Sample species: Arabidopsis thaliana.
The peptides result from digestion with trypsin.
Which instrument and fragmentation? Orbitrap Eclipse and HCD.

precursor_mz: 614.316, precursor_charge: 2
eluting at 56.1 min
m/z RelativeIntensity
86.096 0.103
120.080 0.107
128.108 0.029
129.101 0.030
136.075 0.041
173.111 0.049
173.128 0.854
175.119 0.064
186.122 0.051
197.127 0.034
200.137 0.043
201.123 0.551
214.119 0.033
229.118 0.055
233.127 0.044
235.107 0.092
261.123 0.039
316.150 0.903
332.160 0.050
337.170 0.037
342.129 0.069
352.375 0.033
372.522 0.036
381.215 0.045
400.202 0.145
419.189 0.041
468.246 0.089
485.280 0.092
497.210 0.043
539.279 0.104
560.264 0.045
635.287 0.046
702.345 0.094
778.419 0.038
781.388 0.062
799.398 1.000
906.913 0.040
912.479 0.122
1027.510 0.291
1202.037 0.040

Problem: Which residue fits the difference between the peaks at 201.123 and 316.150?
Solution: Difference 115.027, in line with aspartate (D) (residue mass 115.027).

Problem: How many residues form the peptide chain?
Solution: A total of 11 residues.

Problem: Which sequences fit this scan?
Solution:
- SLDLPYASSFK [0.99]

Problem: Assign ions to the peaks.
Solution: {"y3": 381.215, "y4": 468.246, "y5": 539.279, "y6": 702.345, "y7": 799.398, "y7++": 400.202, "y8": 912.479, "y9": 1027.510, "b2": 201.123, "b3": 316.150, "y1-H2O": 129.101, "y7-H2O": 781.388, "a2": 173.128, "LD internal": 229.118, "PY-CO internal": 233.127, "YA internal": 235.107, "PY internal": 261.123, "PYA internal": 332.160, "PYAS internal": 419.189, "imm. L/I": 86.096, "imm. F": 120.080, "imm. Y": 136.075}

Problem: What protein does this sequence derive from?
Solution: 2-oxoadipate dioxygenase/decarboxylase (AT9943_LOCUS2270, A0A7G2DTF4), residues 3 to 13 (other genes whose proteins hold it: 3).

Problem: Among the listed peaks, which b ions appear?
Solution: b2 and b3.

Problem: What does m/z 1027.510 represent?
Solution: The ion y9 accounts for m/z 1027.510: the last 9 residues (DLPYASSFK), charge 1+.

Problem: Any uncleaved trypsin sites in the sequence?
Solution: Count: 0.